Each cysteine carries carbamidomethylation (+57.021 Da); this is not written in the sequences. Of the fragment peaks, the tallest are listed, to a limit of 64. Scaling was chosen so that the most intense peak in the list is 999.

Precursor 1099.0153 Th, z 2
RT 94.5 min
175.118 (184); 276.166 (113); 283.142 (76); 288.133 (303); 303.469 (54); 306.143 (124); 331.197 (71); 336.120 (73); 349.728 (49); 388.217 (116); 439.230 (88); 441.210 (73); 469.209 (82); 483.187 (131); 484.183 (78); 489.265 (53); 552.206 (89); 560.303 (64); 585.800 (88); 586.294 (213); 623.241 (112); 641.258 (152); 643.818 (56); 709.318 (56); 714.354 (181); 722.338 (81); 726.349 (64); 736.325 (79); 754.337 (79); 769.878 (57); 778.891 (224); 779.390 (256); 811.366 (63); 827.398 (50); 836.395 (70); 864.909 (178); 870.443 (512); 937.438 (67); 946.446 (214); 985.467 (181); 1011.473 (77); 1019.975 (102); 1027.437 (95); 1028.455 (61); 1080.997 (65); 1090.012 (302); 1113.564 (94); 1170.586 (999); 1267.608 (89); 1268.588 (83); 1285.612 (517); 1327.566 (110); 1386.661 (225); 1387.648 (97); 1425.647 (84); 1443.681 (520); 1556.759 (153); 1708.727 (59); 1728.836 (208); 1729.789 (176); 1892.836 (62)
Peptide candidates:
1. ASFYGDLGTN(+0.98)GKDGVQFYTR: very strong
Formula: C98H141N25O33 | Theoretical neutral mass: 2196.0124 Da | Precursor mass error: +1.7 ppm | Stretches of unproven order: A1-S2, G14-V15
Ion assignments:
1170.586: y10
1443.681: y13
1285.612: y11
870.443: y7
288.133: b3-H2O
1090.012: p-H2O^2+
779.390: y14^2+ M+1
1386.661: y12
778.891: y14^2+
946.446: y17^2+
586.294: y4
1728.836: y16
175.118: y1
714.354: y5
985.467: y8
864.909: y16^2+
1556.759: y14
641.258: b6
483.187: FYGD internal
306.143: b3
276.166: y2
623.241: b6-H2O
1327.566: b13
1019.975: y18^2+
1027.437: b10
1113.564: y9
1267.608: y11-H2O
439.230: y3
585.800: y10^2+
1425.647: y13-H2O
1268.588: y11-NH3
469.209: b4
722.338: y13^2+
736.325: b7-H2O
754.337: b7
1011.473: y18-NH3^2+
336.120: YGD internal
441.210: a4
836.395: y15^2+
937.438: y17-H2O^2+
811.366: b8
769.878: y14-H2O^2+
827.398: y15-H2O^2+

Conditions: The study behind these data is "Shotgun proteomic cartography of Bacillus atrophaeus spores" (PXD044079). Source species: Bacillus atrophaeus ATCC 9372. Sample details: strain: ATCC 9372; material: spores; extract: SDS-PAGE single band, trypsin digest. Digestion protease: trypsin. Data acquired on Q Exactive HF.